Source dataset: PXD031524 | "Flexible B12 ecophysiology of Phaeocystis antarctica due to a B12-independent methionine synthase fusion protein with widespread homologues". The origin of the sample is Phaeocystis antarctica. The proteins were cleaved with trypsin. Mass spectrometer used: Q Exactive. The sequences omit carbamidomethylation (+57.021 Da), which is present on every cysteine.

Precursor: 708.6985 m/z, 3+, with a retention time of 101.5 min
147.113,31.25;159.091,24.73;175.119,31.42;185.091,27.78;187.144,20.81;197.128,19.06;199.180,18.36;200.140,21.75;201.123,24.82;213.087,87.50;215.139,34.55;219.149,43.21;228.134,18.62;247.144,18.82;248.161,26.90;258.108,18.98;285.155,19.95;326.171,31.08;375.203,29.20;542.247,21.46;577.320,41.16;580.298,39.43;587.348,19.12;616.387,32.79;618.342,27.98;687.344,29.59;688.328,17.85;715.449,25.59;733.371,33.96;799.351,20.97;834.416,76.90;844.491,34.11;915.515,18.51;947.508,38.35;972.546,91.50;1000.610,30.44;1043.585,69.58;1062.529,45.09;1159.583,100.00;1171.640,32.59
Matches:
1. LTQGAFSFLPDLTDEQITK 0.99
PTMs: none
Calculated monoisotopic mass: 2123.0787 Da
Mass error: -2.3 ppm
Bond coverage: 9 of 18
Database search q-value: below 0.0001
Organism: Phaeocystis antarctica
Fragment ions:
- y1, 147.113
- y2, 248.161
- y5, 618.342
- y6, 733.371
- y7, 834.416
- y8, 947.508
- y9, 1062.529
- y10, 1159.583
- y10++, 580.298
- b2, 215.139
- b2-H2O, 197.128
- b3-NH3, 326.171
- b7-H2O, 687.344
- b7-NH3, 688.328
- a2, 187.144
- int(PD-CO), 185.091
- int(PD), 213.087
- int(EQ), 258.108
- int(PDLTD), 542.247